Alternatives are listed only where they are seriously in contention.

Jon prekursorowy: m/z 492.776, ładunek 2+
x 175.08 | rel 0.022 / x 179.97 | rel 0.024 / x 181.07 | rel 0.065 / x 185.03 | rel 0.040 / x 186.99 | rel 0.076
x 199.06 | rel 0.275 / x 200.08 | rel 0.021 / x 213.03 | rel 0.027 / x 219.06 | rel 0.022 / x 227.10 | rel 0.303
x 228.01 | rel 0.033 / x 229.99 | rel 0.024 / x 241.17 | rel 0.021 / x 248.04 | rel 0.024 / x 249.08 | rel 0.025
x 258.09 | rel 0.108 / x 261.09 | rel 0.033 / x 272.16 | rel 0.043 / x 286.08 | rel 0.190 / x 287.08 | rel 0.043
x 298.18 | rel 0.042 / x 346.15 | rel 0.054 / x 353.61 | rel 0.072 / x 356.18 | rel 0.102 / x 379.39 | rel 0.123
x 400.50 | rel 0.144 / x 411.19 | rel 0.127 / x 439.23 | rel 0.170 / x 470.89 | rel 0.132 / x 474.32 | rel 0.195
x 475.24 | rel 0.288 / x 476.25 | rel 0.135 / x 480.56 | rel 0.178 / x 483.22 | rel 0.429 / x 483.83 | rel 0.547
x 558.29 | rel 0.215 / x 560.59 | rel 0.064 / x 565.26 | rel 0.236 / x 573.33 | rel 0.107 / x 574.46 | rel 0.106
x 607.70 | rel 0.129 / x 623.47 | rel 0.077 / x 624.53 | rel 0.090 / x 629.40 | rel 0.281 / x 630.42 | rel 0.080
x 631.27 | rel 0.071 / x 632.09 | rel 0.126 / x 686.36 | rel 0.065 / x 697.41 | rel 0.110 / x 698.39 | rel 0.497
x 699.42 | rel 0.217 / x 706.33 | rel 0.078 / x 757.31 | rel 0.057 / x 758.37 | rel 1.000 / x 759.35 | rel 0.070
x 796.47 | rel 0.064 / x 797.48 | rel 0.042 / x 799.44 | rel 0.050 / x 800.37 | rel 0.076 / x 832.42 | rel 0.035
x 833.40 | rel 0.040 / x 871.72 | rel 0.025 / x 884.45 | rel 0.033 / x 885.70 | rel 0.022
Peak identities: 181.07 -> y1, 411.19 -> y3, 558.29 -> y4, 629.40 -> y5, 758.37 -> y6, 227.10 -> b2, 356.18 -> b3, 199.06 -> a2, 483.83 -> parent-H2O^2+, 630.42 -> y5 isotope, 759.35 -> y6 isotope
Best hit: LLEAFTER[+6.0201]
Estimated probability: 0.99
Other possibilities: none found
PTMs: a heavy SILAC label on R8 | Calculated mass: 983.5383 Da | Matched intensity: 37% | Bond coverage: 5 of 7 | Protein: Golgi-specific brefeldin A-resistance guanine nucleotide exchange factor 1 (GBF1, Q92538) | Observed mass: 983.537 Da | Order taken from the database: T6-E7

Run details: Source organism: Homo sapiens. Sample details: strain: Flp-In T-REx 293; material: cells; time: 3 h induction. The sample was digested using trypsin. Recorded on LTQ Orbitrap Elite. Expect fragment mass errors of up to 0.5 m/z.